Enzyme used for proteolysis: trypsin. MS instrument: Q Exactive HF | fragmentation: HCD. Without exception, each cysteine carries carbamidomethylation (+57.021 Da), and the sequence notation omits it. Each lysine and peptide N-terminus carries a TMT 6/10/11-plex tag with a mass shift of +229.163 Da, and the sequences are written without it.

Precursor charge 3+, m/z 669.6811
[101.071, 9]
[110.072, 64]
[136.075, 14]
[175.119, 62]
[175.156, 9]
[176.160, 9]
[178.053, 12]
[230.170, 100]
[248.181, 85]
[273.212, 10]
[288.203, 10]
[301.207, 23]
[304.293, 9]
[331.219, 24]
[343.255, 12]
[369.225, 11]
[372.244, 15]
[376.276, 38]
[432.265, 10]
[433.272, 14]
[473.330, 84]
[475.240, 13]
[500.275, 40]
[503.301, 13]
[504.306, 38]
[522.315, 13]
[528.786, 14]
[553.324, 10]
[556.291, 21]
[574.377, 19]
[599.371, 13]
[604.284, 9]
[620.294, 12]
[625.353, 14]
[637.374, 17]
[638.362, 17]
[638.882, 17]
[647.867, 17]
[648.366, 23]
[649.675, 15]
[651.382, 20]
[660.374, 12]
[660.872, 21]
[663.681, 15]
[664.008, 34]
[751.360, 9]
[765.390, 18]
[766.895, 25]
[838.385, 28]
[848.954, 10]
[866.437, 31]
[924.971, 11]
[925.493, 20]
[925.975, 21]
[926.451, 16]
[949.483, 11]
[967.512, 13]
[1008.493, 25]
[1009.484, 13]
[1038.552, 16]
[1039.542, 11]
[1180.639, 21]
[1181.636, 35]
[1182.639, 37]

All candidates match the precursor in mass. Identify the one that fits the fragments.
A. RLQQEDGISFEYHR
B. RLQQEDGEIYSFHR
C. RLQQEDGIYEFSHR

A - RLQQEDGISFEYHR.

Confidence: 98%
Annotated peaks:
175.119 y1
475.240 y3
604.284 y4
751.360 y5
838.385 y6
1008.493 y8
500.275 b6++
528.786 b7++
766.895 b11++
1038.552 b7-H2O
1039.542 b7-NH3
663.681 precursor-H2O+++
664.008 precursor-NH3+++
101.071 imm. Q
110.072 imm. H
136.075 imm. Y
230.170 intact tag